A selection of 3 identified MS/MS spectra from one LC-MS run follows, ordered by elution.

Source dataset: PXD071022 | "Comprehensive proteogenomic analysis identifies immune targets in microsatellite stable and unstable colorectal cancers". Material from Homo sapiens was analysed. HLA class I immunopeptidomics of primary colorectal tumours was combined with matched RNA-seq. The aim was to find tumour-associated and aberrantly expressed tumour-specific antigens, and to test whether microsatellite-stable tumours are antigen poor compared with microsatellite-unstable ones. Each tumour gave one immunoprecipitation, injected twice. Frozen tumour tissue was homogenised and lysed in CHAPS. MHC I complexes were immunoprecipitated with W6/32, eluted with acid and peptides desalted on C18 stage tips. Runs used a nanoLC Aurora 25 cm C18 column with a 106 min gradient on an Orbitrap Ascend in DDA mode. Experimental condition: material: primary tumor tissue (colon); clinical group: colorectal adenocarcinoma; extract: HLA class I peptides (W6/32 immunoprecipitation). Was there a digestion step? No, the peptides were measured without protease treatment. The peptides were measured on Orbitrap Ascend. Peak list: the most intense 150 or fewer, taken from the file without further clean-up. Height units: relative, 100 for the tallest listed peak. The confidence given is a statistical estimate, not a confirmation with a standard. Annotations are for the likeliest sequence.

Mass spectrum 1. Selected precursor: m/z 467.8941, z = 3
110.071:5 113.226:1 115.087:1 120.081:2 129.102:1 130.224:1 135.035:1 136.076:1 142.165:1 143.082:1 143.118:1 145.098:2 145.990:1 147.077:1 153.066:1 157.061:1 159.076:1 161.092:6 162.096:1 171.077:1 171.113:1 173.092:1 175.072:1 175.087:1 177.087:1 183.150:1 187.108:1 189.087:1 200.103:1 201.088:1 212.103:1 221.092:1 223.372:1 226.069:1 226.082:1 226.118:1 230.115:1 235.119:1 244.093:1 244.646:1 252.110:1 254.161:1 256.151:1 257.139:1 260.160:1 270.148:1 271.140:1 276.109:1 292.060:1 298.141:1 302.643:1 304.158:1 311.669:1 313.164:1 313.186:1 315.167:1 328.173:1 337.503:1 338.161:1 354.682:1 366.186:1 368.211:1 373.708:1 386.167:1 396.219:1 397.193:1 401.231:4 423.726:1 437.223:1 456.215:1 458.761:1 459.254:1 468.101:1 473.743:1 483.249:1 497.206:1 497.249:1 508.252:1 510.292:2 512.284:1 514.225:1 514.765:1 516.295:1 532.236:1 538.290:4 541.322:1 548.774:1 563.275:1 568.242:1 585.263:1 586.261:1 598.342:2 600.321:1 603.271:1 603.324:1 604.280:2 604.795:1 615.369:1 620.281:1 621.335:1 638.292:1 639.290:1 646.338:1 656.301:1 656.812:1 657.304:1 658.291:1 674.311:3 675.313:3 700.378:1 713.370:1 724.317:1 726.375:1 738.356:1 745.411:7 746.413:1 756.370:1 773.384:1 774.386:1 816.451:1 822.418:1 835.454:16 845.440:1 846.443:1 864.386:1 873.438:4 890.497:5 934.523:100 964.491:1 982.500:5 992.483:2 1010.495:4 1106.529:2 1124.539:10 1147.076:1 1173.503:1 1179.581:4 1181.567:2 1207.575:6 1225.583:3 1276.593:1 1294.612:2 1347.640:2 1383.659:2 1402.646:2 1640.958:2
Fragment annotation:
110.071: immonium H
120.081: immonium F
159.076: y2-H2O
177.087: y2
254.161: b2
304.158: b5-H2O(2+)
313.164: b5(2+)
354.682: b6-H2O(2+)
401.231: b3
437.223: b7(2+)
510.292: a4
538.290: b4
656.812: b11(2+)
658.291: y6-H2O
726.375: b6
845.440: a7
846.443: a7 M+1
864.386: y8
873.438: b7
982.500: a8
992.483: b8-H2O
1010.495: b8
1106.529: b9-H2O
1124.539: b9
1207.575: b10-H2O
1225.583: b10
1294.612: b11-H2O
Peptide matches: {"RPFHSTFHNTSA": "firm, 99%"}

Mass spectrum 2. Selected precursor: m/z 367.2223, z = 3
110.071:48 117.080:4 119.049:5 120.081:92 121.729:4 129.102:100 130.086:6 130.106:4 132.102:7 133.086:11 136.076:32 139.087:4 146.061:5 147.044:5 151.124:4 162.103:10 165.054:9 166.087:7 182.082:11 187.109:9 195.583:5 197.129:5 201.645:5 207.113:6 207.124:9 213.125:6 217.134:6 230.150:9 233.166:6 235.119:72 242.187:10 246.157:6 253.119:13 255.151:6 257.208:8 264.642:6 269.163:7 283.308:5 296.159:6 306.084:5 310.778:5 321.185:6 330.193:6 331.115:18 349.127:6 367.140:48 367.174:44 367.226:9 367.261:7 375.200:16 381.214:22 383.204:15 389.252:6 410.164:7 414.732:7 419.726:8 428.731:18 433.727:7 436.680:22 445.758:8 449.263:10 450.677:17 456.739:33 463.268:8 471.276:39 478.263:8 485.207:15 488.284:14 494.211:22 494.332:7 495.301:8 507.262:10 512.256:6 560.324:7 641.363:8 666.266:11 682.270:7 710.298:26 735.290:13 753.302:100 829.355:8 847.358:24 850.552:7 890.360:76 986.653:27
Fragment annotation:
120.081: immonium F
166.087: y1
213.125: b2-NH3
230.150: b2
253.119: y2
321.185: y5(2+)
367.226: parent(3+)
381.214: y3
641.363: y5
Peptide matches: {"KTTKFIKSF": "good, 90%"}

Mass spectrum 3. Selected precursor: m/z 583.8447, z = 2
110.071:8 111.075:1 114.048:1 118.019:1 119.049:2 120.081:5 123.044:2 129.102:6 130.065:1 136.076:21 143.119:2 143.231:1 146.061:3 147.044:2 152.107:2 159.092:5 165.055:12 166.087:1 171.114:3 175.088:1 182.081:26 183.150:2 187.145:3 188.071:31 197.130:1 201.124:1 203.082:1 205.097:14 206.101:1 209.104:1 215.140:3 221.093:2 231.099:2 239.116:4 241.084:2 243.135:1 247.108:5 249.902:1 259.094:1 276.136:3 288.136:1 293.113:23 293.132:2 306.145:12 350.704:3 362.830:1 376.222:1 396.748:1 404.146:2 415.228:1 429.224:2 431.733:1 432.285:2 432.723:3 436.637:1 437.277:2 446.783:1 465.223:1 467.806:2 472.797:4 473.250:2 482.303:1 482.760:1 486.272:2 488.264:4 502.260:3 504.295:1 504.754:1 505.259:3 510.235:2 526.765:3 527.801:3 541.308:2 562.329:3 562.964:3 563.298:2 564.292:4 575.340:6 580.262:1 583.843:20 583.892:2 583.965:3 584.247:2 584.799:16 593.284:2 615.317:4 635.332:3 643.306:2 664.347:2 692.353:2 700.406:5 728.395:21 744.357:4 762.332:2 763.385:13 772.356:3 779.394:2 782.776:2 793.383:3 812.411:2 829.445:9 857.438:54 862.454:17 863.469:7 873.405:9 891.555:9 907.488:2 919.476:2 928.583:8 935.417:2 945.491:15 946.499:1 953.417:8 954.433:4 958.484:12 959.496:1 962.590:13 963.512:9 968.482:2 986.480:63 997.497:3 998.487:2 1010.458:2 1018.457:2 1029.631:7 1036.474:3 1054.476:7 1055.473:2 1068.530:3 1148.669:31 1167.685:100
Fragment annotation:
110.071: immonium H
111.075: immonium H M+1
159.092: immonium W
205.097: y1
206.101: y1 M+1
239.116: b2
276.136: y2
396.748: b7(2+)
437.277: b8-H2O(2+)
472.797: b9-H2O(2+)
575.340: parent-NH3(2+)
583.843: parent(2+)
891.555: b8
928.583: y8
962.590: b9
1029.631: y9
Peptide matches: {"HTKRVGIVAW": "good, 90%"}
Likely also present: LTDRELEEY, charge 2, m/z 584.28; its peaks: y1 182.081, b2 215.140, b4 486.272, b5 615.317, b6 728.395, b7 857.438, b8 986.480, y8 1054.476